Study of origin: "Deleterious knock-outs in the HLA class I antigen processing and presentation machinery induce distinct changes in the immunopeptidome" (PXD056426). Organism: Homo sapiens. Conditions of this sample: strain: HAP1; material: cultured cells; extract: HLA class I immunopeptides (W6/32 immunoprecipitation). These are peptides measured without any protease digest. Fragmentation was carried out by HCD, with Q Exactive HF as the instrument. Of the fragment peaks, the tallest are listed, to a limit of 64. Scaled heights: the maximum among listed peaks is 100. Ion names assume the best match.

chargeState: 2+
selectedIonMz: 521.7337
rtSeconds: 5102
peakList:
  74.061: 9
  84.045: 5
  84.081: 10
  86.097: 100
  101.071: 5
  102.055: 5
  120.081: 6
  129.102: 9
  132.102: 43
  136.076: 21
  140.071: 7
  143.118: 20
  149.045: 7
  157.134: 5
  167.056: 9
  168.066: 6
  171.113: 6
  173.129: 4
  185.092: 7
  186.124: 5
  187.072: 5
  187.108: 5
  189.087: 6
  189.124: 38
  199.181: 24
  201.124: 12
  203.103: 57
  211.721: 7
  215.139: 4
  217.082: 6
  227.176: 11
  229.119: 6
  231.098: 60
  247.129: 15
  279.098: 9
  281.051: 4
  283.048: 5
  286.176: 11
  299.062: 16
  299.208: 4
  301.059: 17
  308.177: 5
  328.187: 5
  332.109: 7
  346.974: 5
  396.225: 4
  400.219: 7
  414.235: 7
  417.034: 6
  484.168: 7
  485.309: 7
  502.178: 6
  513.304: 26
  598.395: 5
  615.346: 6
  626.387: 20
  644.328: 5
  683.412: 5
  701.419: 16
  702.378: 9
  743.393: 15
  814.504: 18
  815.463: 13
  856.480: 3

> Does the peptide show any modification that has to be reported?
No reportable modification.

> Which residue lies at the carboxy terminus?
Leucine or isoleucine [L/I].

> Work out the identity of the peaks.
immonium T = 74.06, immonium E-H2O = 84.05, immonium L/I = 86.10, immonium E = 102.06, y1 = 132.10, immonium Y = 136.08, a2 = 189.09, b2 = 217.08, y2-H2O = 229.12, y2 = 247.13, b3 = 332.11, b5-H2O = 502.18

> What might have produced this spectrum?
SEDSTIYDL (0.95)

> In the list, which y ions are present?
y1 and y2.

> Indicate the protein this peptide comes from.
Rho guanine nucleotide exchange factor 10 (ARHGEF10, O15013), residues 1301 to 1309.